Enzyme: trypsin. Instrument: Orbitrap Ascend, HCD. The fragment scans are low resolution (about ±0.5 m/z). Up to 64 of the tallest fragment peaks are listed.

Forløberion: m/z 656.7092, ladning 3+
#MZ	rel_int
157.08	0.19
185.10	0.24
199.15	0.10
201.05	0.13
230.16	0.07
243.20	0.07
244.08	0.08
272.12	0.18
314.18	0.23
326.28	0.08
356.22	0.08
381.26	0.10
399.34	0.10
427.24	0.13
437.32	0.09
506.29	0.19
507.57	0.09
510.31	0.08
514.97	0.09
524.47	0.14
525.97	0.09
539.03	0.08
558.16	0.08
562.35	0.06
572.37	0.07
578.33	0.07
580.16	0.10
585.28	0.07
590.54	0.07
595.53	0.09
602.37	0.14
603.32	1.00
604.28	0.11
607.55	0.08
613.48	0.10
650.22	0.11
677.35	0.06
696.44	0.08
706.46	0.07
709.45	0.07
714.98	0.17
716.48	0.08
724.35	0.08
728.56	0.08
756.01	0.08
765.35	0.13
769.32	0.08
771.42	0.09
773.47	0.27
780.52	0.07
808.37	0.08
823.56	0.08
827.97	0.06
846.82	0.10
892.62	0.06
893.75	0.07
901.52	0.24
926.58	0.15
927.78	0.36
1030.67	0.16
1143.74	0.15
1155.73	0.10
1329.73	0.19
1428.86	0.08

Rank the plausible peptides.
- LAELLVSVLEQGLPPSHR[Label:13C(6)15N(4)]: 0.99

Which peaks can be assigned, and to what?
y4: 506.29
y5: 603.32
y6: 716.48
y7: 773.47
y8: 901.52
y9: 1030.67
y10: 1143.74
y10++: 572.37
y12: 1329.73
y13: 1428.86
y13++: 714.98
y14+++: 514.97
y15++: 827.97
y16+++: 595.53
y17++: 927.78
b3: 314.18
b4: 427.24
b15++: 780.52
y5-H2O: 585.28
b7-NH3: 709.45
a2: 157.08
y1 or b2: 185.10
y14++ or b15-H2O++: 771.42
y5 M+1: 604.28

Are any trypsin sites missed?
Zero missed sites.

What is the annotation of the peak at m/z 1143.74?
That's y10 at m/z 1143.74, in other words the last 10 residues (LEQGLPPSHR), charge 1+.

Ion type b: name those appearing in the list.
b3, b4 and b15.